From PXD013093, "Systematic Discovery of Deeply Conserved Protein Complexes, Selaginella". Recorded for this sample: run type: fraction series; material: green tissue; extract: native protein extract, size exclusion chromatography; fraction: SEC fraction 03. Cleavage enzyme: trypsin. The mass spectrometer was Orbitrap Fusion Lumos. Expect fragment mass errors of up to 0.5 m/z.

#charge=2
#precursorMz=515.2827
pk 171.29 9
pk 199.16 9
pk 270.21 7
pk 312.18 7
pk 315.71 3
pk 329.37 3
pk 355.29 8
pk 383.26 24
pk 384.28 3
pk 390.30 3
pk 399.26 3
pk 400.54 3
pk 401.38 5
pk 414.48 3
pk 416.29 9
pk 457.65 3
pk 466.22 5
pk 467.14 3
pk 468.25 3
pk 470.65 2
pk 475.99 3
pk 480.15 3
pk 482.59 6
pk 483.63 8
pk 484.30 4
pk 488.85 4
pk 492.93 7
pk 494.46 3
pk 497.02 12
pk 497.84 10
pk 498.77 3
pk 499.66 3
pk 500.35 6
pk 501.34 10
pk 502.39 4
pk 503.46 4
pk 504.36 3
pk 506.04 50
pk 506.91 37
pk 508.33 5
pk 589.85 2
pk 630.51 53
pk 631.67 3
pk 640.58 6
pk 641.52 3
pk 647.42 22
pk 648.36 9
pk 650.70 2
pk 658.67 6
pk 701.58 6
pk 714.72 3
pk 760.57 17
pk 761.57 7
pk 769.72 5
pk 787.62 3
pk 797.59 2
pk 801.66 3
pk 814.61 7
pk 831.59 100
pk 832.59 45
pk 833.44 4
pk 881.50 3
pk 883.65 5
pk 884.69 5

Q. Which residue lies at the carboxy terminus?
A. K, that is, lysine.

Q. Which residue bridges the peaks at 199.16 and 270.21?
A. Gap 71.05: alanine (A), residue mass 71.04.

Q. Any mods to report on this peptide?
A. The answer is no.

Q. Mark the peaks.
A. 390.30 (y3 +ENK); 647.42 (y5 +EQ); 760.57 (y6 +L); 831.59 (y7 +A); 416.29 (y7²⁺); 199.16 (b2 +VV); 270.21 (b3 +A); 383.26 (b4 +L); 640.58 (b6 +EQ); 883.65 (b8 +EN); 500.35 (y4-H2O); 501.34 (y4-NH3); 494.46 (b5-H2O); 171.29 (a2); 355.29 (a4); 506.04 (parent-H2O²⁺); 384.28 (b4 13C); 502.39 (y4-NH3 13C); 641.52 (b6 13C); 648.36 (y5 13C); 761.57 (y6 13C); 832.59 (y7 13C)

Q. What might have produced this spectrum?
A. VVALEQENK
Certainty: 0.99
Not ruled out: none in contention

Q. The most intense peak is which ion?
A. What appears at m/z 831.59 is y7, namely the last 7 residues (ALEQENK), charge 1+.

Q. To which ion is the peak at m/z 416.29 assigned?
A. The ion observed at m/z 416.29 is y7²⁺. It represents the last 7 residues (ALEQENK), charge 2+.

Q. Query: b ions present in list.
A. b2, b3, b4, b6 and b8.